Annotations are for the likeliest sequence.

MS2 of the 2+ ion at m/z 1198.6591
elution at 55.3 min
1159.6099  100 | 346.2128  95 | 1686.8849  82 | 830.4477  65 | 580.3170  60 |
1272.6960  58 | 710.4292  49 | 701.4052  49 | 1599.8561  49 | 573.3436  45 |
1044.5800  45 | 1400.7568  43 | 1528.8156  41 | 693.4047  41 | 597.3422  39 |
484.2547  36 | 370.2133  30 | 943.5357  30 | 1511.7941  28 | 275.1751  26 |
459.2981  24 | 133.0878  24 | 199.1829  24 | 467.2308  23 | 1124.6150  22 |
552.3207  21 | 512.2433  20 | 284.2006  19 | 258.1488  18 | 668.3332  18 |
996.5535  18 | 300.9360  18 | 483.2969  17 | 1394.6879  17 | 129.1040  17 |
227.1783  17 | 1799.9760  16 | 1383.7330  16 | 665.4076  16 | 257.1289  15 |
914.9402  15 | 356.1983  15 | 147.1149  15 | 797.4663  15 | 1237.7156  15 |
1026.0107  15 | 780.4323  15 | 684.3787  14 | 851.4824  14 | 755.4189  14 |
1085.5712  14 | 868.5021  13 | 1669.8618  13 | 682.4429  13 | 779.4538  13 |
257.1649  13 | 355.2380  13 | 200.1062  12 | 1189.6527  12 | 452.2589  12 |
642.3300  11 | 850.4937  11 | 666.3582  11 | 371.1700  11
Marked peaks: y1-H2O 129.1040, y1 147.1149, a2 199.1829, internal AQ 200.1062, b2 227.1783, internal QQ 257.1289, y2-H2O 257.1649, y2-NH3 258.1488, y2 275.1751, b3 284.2006, y3 346.2128, b4 355.2380, internal QNL 356.1983, internal QQI 370.2133, internal GAQN 371.1700, y4 459.2981, b5 483.2969, y5 573.3436, b6-NH3 580.3170, b6 597.3422, y6-NH3 684.3787, b7-NH3 693.4047, y6 701.4052, b7 710.4292, b8-H2O 779.4538, b8-NH3 780.4323, b8 797.4663, y7 830.4477, b9-H2O 850.4937, b9 868.5021, y8 943.5357, b10 996.5535, y9 1044.5800, y20^2+ 1085.5712, b11 1124.6150, y10 1159.6099, precursor-H2O^2+ 1189.6527, b12 1237.7156, y11 1272.6960, y12-NH3 1383.7330, y12 1400.7568, y13-NH3 1511.7941, y13 1528.8156, y14 1599.8561, y15-NH3 1669.8618, y15 1686.8849, y16 1799.9760
Putative IDs: {"LIGAQNLSAQQIDTLEQNIAQK": "99%"}
PTMs: none | Formula: C102H174N30O36 | Mass error: +13.7 ppm | Cleavages seen: 20 of 21 | Organism: Leuconostoc gasicomitatum | Order not shown by the fragments: none

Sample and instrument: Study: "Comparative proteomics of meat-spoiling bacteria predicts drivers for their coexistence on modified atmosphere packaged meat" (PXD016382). Experimental condition: material: bacterial cells; medium: meat simulation medium; time: exponential growth phase. Digestion was done with trypsin. Instrument: Q Exactive HF-X; fragmentation: HCD.